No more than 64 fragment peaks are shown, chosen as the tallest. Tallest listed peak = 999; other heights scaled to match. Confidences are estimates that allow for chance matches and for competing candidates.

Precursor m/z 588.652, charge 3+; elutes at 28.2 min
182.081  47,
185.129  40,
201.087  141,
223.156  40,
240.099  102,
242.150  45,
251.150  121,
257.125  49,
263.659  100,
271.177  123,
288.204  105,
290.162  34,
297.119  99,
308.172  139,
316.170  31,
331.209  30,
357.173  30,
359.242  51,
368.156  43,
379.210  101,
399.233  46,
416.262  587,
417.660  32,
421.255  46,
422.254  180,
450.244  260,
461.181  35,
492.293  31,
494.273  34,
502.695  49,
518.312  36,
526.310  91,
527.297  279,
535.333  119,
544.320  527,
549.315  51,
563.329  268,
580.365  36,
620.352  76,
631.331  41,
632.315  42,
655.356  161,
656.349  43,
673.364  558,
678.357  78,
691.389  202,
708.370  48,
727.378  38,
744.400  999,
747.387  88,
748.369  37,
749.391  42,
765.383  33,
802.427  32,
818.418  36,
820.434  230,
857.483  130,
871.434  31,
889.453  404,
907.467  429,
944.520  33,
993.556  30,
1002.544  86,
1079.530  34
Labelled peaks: y_2 +LR 288.20 | y_3 +A 359.24 | y_4 +G 416.26 | y_5 +Q 544.32 | y_6 +E 673.36 | y_7 +A 744.40 | y_8 +I 857.48 | y_9 +S 944.52 | b_5 450.24 | b_6 +L 563.33 | b_7 +Q 691.39 | b_8 +E 820.43 | b_9 +S 907.47 | y_2-NH3 271.18 | y_4-NH3 399.23 | y_5-NH3 527.30 | y_6-H2O 655.36 | y_7-NH3 727.38 | b_8-H2O 802.43 | b_9-H2O 889.45 | b_10-H2O 1002.54 | a_5 422.25 | a_6 535.33 | int IA 185.13 | int AE 201.09 | int LH-CO 223.16 | int LQ 242.15 | int LH 251.15 | int QGA 257.13 | int GLH 308.17 | int HLQ 379.21 | int GLHL 421.26 | int LHLQ 492.29
Candidate: AAGLHLQESIAEQGALR [99%]
Elemental formula: C75H126N24O25
Calculated mass: 1762.9326 Da
Explained intensity: 81%
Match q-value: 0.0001
Order not fixed by the main ion series: A1-H5, L16-R17

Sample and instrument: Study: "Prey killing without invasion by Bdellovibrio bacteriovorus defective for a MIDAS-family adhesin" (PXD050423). Proteomics of empty E. coli prey bdelloplasts left after predation by a Bdellovibrio bacteriovorus mutant lacking the MIDAS adhesin gene bd0875. The aim was to show that predator proteins secreted during failed invasion remain in the dead prey. A single enriched sample was analysed. The digest was prepared with trypsin. Spectra were recorded on Q Exactive using HCD fragmentation.